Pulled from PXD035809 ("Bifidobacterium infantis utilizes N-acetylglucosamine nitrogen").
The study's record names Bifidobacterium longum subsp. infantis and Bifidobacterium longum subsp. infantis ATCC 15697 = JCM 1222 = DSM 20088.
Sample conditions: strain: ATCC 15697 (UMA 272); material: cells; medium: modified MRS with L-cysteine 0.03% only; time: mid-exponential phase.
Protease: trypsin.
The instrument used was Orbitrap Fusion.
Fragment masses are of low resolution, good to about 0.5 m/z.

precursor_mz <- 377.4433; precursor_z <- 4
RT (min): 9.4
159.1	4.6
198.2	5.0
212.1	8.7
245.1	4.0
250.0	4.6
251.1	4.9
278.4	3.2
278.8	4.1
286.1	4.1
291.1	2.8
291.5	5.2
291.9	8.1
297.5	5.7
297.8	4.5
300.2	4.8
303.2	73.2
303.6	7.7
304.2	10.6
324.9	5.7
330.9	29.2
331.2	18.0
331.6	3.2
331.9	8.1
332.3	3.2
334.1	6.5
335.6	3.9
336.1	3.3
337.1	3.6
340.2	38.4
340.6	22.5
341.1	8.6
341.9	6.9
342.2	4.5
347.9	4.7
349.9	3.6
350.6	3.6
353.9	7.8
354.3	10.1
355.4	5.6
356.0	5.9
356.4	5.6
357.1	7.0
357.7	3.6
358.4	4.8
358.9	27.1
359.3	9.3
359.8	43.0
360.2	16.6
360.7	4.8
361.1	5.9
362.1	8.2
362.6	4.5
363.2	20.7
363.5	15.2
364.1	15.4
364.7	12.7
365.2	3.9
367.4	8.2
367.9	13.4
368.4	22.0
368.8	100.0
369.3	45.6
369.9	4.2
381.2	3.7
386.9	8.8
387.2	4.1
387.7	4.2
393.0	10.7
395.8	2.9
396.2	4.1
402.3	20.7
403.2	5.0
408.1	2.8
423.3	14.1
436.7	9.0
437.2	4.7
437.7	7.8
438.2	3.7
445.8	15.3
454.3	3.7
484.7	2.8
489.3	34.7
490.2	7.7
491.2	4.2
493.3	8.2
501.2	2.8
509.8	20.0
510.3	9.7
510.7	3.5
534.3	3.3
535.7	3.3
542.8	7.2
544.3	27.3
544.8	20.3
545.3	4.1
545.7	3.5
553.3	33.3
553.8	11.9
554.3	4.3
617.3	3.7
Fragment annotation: 303.2 = y2, 402.3 = y3, 489.3 = y4, 617.3 = y5, 493.3 = y9(2+), 423.3 = b3, 212.1 = b3(2+), 445.8 = b8(2+), 509.8 = b9(2+), 340.2 = b9(3+), 553.3 = b10(2+), 369.3 = b10(3+), 403.2 = y3 M+1, 490.2 = y4 M+1
Leading candidate: REHVSHSGQSVQR - confident, 99%
Calculated mass: 1505.7447 Da | Error: -0.4 ppm | Backbone bonds with an ion: 6 of 12 | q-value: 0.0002 | Protein match: Glutamate synthase (Ferredoxin) (Blon_1482, B7GRY3) | Residues: 435-447 | Order not fixed by the main ion series: R1-H3, S5-G8, Q12-R13